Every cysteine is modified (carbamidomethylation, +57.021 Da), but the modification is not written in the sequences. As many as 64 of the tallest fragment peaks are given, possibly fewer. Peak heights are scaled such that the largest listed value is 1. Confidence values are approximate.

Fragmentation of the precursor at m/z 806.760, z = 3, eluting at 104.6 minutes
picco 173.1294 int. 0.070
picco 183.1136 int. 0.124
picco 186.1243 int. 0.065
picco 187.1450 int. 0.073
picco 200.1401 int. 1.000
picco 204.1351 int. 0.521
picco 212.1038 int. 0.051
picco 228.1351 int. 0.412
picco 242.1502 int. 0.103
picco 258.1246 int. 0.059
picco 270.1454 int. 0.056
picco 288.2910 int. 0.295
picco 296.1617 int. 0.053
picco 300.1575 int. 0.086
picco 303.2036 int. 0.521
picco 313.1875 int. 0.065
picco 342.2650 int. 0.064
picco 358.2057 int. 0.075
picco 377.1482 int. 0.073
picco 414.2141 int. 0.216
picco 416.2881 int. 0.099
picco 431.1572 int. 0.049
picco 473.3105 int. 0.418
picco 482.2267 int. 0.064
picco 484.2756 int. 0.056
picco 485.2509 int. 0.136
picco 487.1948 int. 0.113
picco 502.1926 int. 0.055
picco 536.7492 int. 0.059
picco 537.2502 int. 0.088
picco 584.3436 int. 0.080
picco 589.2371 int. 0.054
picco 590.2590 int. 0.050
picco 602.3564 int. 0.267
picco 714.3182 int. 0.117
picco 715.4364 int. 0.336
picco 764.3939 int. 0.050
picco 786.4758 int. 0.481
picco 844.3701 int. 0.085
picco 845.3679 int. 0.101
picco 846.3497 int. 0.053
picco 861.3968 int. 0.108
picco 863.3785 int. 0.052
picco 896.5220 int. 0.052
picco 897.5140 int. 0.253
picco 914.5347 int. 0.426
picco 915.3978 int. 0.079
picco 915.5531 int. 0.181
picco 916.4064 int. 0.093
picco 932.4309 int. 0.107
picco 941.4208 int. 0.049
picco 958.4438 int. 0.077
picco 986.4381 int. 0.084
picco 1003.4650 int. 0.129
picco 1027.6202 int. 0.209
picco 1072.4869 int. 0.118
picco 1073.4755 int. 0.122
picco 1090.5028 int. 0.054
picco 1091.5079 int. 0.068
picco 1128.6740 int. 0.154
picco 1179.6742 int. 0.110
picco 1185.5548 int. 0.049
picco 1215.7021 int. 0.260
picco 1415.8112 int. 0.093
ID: NIWANDFAASLSTLQALEGIVGK
Chance of being right: 0.99
Calculated monoisotopic mass: 2417.2591 Da
Share of listed intensity explained: 78%
Bond coverage: 19 of 22
Marked peaks: y2-H2O 186.1243 | a2 200.1401 | y2 204.1351 | b2 228.1351 | int LQ 242.1502 | int WA 258.1246 | int LEG 300.1575 | y3 303.2036 | int LQA 313.1875 | int NDF 377.1482 | b3 414.2141 | y4 416.2881 | y5 473.3105 | b4 485.2509 | int WAND 487.1948 | y6-H2O 584.3436 | y6 602.3564 | b6 714.3182 | y7 715.4364 | y8 786.4758 | b7-NH3 844.3701 | b7 861.3968 | y9-H2O 896.5220 | y9-NH3 897.5140 | y9 914.5347 | b8-NH3 915.3978 | b8 932.4309 | b9-NH3 986.4381 | b9 1003.4650 | y10 1027.6202 | b10-H2O 1072.4869 | b10-NH3 1073.4755 | b10 1090.5028 | b10 M+1 1091.5079 | y11 1128.6740 | y12 1215.7021 | y14 1415.8112

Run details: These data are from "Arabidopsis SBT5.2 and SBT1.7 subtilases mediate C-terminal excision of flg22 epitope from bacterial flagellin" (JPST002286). The study sought Arabidopsis apoplastic proteases that cleave bacterial flagellin at the C-terminus of the flg22 epitope. Proteins secreted into submerged culture medium were separated by native two-dimensional electrophoresis, active gel pieces were found with a fluorescence-quenching substrate and identified by in-gel digestion proteomics. Flagellin digests made with medium from wild-type and subtilase mutant plants were compared, and the leaf apoplast proteome was compared with the submerged culture medium proteome. Apoplastic fluid or o-chlorophenol-extracted culture medium proteins (or gel pieces) reduced with TCEP, alkylated, Lys-C/trypsin digested, C18 desalted; flagellin digests extracted without trypsin. Nano-LC C18, Q Exactive DDA, HCD top10. Recorded for this sample: organism: Arabidopsis thaliana; strain: Columbia; material: submerged culture medium; genotype: wild type; medium: B5 liquid medium with 1% sucrose; extract: Lys-C/trypsin digest. Enzymatic digestion was performed using trypsin. Mass spectrometer: Q Exactive. Fragmentation method: HCD.